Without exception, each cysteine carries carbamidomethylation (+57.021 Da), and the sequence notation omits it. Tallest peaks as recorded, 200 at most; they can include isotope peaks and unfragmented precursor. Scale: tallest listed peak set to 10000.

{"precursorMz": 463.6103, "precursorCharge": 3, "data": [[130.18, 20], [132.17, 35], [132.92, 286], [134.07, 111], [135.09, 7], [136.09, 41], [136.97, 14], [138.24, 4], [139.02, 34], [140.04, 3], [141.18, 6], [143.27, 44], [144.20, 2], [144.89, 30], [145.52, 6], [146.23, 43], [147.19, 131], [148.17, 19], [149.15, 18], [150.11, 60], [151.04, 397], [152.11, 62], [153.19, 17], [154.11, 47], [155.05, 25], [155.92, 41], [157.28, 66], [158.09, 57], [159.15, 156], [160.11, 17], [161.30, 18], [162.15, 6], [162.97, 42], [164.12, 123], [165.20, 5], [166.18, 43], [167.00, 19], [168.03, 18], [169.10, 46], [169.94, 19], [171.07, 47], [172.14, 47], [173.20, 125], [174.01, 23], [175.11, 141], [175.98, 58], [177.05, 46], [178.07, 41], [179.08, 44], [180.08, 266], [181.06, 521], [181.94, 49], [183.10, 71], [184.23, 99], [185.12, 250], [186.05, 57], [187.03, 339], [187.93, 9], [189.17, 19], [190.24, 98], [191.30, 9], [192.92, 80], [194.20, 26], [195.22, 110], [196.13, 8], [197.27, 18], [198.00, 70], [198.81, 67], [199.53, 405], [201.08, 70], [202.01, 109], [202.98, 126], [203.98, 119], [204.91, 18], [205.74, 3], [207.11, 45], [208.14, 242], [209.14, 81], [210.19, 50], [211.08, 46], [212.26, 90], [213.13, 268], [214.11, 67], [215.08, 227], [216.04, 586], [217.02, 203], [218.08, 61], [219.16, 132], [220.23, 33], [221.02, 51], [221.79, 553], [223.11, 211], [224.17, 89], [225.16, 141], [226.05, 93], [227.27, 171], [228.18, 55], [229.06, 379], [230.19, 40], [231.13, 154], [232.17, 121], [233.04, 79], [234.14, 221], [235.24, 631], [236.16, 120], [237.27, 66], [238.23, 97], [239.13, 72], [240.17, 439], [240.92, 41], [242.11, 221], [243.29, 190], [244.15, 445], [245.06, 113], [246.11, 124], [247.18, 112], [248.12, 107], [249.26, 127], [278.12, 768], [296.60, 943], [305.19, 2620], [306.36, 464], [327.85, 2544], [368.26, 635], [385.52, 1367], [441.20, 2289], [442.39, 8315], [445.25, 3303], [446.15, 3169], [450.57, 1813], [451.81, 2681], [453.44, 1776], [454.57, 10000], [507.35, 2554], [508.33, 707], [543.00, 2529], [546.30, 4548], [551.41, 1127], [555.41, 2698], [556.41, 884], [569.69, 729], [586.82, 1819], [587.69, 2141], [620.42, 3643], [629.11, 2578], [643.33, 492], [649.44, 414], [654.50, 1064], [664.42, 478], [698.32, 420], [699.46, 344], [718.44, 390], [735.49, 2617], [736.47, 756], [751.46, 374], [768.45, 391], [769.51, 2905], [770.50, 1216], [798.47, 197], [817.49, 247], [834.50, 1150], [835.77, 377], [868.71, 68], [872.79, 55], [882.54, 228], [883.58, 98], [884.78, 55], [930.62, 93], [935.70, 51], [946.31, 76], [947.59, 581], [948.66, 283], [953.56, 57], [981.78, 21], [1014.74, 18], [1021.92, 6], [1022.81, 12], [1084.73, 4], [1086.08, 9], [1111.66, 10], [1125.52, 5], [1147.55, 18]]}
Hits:
1) K[Label:2H(4)]QM[Oxidation]VIDVLHPGK[Label:2H(4)]: 99%
Modified residues: a SILAC label on K1, oxidation on M3 and a SILAC label on K12 | Precursor mass error: -0.5 ppm | Share of listed intensity explained: 45% | Bonds covered: 8 of 11 | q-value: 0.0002 | From protein: Small ribosomal subunit protein eS24 (RPS24, P62847) | Location: 21-32 | Species: Homo sapiens | Observed mass: 1387.809 Da | Order taken from the database: Q2-V4, G11-K12
Ion assignments:
- 208.14: y2
- 305.19: y3
- 442.39: y4
- 221.79: y4^2
- 555.41: y5
- 654.50: y6
- 327.85: y6^2
- 769.51: y7
- 385.52: y7^2
- 882.54: y8
- 629.11: y11^2
- 507.35: b4
- 620.42: b5
- 735.49: b6
- 368.26: b6^2
- 834.50: b7
- 947.59: b8
- 543.00: b9^2
- 751.46: y7-H2O
- 718.44: b6-NH3
- 817.49: b7-NH3
- 508.33: b4+i
- 556.41: y5+i
- 736.47: b6+i
- 770.50: y7+i
- 883.58: y8+i
- 948.66: b8+i

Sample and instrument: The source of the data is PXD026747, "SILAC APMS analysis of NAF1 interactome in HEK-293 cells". Sample species: Homo sapiens. Conditions of this sample: strain: Flp-In T-REx 293; material: cells; time: 3 h induction. Digested with trypsin. The measurements were made on LTQ Orbitrap Elite. Fragments were measured at unit resolution, so match them within 0.5 m/z.